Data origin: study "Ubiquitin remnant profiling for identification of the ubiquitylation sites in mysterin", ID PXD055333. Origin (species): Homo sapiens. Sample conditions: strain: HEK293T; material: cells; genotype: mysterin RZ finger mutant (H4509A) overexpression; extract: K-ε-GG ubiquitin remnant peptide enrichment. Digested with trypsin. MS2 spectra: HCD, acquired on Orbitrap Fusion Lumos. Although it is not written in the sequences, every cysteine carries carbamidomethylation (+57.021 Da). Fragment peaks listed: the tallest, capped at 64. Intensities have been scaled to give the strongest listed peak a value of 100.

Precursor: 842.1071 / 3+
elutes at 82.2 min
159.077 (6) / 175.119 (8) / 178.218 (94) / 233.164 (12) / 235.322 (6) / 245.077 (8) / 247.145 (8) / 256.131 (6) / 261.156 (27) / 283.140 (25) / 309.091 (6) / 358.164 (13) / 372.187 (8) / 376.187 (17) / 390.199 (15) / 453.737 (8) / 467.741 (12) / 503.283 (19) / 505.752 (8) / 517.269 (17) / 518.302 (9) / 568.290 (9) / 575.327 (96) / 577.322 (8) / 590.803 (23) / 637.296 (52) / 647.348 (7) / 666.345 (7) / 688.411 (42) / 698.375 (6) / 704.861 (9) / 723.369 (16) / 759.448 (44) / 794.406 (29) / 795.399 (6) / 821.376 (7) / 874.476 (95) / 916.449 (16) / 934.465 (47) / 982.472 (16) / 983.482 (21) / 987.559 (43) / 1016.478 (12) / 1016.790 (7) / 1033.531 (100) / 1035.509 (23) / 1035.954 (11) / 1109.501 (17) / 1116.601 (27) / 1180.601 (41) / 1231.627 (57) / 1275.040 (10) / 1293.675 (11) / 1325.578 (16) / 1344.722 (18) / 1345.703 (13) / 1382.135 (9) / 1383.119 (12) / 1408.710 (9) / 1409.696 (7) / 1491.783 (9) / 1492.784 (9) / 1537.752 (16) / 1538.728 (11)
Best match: VAEEHAPSIVFIDEIDAIGTK(+114.04)R [99%]
Elemental formula: C111H178N30O37 | Matched intensity: 64% | Backbone bonds with an ion: 14 of 21 | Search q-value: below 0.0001 | Source protein: 26S proteasome regulatory subunit 4 (PSMC1, P62191) | Position in protein: 273-294 | Observed mass: 2523.299 Da
Assigned peaks:
159.077 (6) internal GT / 175.119 (8) y1 / 178.218 (94) n/a / 233.164 (12) n/a / 235.322 (6) n/a / 245.077 (8) internal DE / 247.145 (8) internal VF / 256.131 (6) internal APS / 261.156 (27) n/a / 283.140 (25) n/a / 309.091 (6) n/a / 358.164 (13) internal IDE / 372.187 (8) n/a / 376.187 (17) internal FID / 390.199 (15) n/a / 453.737 (8) n/a / 467.741 (12) b9^2 / 503.283 (19) n/a / 505.752 (8) n/a / 517.269 (17) b10^2 / 518.302 (9) y3 / 568.290 (9) n/a / 575.327 (96) y4 / 577.322 (8) n/a / 590.803 (23) b11^2 / 637.296 (52) b6 / 647.348 (7) b12^2 / 666.345 (7) n/a / 688.411 (42) y5 / 698.375 (6) n/a / 704.861 (9) b13^2 / 723.369 (16) n/a / 759.448 (44) y6 / 794.406 (29) n/a / 795.399 (6) n/a / 821.376 (7) b8 / 874.476 (95) y7 / 916.449 (16) b9-H2O / 934.465 (47) b9 / 982.472 (16) n/a / 983.482 (21) n/a / 987.559 (43) y8 / 1016.478 (12) n/a / 1016.790 (7) n/a / 1033.531 (100) b10 / 1035.509 (23) n/a / 1035.954 (11) n/a / 1109.501 (17) n/a / 1116.601 (27) y9 / 1180.601 (41) b11 / 1231.627 (57) y10 / 1275.040 (10) n/a / 1293.675 (11) b12 / 1325.578 (16) n/a / 1344.722 (18) y11 / 1345.703 (13) n/a / 1382.135 (9) n/a / 1383.119 (12) n/a / 1408.710 (9) b13 / 1409.696 (7) n/a / 1491.783 (9) y12 / 1492.784 (9) y12 iso1 / 1537.752 (16) b14 / 1538.728 (11) n/a